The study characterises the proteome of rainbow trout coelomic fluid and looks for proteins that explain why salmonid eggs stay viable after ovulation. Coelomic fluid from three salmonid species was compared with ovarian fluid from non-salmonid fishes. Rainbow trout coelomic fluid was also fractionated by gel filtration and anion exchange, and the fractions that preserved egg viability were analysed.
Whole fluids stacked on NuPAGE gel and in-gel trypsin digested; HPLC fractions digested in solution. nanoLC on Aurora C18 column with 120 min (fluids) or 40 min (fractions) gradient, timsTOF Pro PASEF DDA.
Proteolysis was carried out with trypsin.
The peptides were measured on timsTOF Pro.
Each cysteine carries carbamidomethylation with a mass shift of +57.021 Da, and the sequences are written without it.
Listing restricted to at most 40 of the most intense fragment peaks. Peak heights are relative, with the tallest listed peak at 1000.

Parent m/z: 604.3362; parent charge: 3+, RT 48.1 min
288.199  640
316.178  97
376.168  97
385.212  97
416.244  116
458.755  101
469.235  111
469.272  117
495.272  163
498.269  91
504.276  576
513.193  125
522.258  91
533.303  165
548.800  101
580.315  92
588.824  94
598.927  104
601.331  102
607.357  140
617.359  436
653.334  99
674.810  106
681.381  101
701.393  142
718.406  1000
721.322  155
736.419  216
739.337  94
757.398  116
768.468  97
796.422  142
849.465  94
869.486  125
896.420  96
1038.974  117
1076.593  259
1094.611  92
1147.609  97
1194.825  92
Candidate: LKLDHQTGSLTITDIR, 99%
Modified residues: none
Formula: C78H135N23O26
Bond coverage: 8 of 15
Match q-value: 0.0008
Neutral mass: 1809.987 Da
Order not shown by the fragments: K2-H5, T7-S9, T13-D14, I15-R16
Annotated peaks:
y2	288.199
y3-H2O	385.212
y7^2	416.244
y4	504.276
b11-H2O^2	588.824
b5	607.357
y5	617.359
y6-NH3	701.393
y6	718.406
y15^2	849.465
y10	1076.593